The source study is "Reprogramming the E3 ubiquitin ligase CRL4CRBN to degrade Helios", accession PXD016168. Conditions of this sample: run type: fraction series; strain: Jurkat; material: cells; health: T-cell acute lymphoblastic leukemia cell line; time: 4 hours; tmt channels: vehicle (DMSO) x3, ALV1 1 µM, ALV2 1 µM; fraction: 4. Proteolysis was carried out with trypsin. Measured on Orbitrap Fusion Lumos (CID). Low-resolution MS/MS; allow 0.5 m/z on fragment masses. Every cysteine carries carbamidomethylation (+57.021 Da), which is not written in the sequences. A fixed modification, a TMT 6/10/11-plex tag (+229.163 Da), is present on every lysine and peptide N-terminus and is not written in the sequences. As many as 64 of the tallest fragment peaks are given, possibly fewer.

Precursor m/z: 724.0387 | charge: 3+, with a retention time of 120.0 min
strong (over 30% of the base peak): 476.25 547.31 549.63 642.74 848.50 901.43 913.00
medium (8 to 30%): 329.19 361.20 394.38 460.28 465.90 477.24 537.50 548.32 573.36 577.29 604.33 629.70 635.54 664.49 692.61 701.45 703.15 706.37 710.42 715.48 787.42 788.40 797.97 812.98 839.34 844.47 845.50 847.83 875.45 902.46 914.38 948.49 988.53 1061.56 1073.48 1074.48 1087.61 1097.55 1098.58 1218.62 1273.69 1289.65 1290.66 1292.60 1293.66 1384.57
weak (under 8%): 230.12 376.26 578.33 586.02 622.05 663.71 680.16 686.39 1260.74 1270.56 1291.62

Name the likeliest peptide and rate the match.
- M(+15.99)AVGPPDCPVGGPLTFPGR (confidence 99%)

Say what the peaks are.
- 329.19: y3+
- 476.25: y4+
- 577.29: y5+
- 787.42: y7+
- 394.38: y7++
- 844.47: y8+
- 901.43: y9+
- 1097.55: y11+
- 549.63: y11++
- 629.70: y12++
- 547.31: b3+
- 604.33: b4+
- 701.45: b5+
- 1073.48: b8+
- 586.02: b9++
- 635.54: b10++
- 663.71: b11++
- 692.61: b12++
- 847.83: b15++
- 788.40: b14-H2O++
- 477.24: y4+ isotope
- 548.32: b3+ isotope